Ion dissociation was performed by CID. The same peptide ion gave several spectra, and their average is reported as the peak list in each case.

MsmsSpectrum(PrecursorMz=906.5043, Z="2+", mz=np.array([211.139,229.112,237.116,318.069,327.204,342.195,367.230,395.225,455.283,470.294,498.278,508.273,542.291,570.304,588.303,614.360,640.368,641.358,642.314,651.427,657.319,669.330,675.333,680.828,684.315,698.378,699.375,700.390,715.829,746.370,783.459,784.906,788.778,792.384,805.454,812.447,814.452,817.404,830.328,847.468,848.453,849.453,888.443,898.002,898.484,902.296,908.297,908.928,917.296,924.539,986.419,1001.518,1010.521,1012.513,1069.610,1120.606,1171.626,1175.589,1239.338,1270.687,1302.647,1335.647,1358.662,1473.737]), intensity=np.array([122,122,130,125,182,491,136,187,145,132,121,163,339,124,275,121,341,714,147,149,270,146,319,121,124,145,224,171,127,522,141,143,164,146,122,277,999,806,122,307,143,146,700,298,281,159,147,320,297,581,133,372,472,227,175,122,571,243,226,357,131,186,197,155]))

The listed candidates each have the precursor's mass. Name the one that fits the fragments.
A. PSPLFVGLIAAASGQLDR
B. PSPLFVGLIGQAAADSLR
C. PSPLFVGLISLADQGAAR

A. b and y ion matches: 14 for A, 10 for B and 10 for C.

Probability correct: 0.99
Assigned peaks: 211.14 = int. PL, 229.11 = int. LD, 327.20 = int. IAAA, 367.23 = a4, 395.23 = b4, 542.29 = b5, 588.30 = y5, 641.36 = b6, 657.32 = y6-H2O, 675.33 = y6, 698.38 = b7, 746.37 = y7, 805.45 = y16-H2O²⁺, 814.45 = y16²⁺, 817.40 = y8, 849.45 = y17-NH3²⁺, 888.44 = y9, 924.54 = b9, 1001.52 = y10, 1171.63 = y12, 1270.69 = y13